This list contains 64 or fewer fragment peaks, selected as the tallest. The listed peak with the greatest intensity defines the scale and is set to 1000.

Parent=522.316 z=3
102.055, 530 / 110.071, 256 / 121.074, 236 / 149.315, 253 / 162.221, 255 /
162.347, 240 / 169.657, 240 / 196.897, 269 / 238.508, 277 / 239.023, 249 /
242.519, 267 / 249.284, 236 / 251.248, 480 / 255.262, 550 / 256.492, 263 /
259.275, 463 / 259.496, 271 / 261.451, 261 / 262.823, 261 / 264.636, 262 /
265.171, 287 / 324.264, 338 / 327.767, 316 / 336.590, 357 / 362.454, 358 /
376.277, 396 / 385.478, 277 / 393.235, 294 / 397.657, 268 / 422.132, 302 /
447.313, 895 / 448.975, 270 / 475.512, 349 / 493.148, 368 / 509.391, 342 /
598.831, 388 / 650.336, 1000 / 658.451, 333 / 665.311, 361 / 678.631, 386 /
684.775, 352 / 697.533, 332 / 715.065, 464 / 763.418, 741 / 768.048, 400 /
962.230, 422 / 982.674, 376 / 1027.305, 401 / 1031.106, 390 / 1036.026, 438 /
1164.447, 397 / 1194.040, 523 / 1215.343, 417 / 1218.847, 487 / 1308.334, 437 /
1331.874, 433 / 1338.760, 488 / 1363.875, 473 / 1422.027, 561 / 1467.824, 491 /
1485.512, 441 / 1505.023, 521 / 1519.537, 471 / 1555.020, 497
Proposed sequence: (+229.16)-YQELLELAK(+229.16) (prob. 90%)
Share of listed intensity explained: 15%
Cleavages seen: 5 of 8
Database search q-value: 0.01
From protein: Spectrin beta chain (MGAL_10B079156, A0A8B6DFL6)
Taxon: Mytilus galloprovincialis
Marked peaks:
102.055,Imm-E
376.277,y1+
393.235,b1+
447.313,y2+
650.336,b3+
763.418,b4+

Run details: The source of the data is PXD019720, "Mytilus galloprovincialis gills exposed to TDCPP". The sample was taken from Mytilus galloprovincialis. Sample conditions: run type: fraction series; material: gills; mixed conditions: control, solvent control (acetone) and TDCPP 10 µg/L at 7 and 28 days; extract: high pH reversed-phase peptide fraction; fraction: fraction 5. Protease for the digest: trypsin. The data come from LTQ Orbitrap Elite.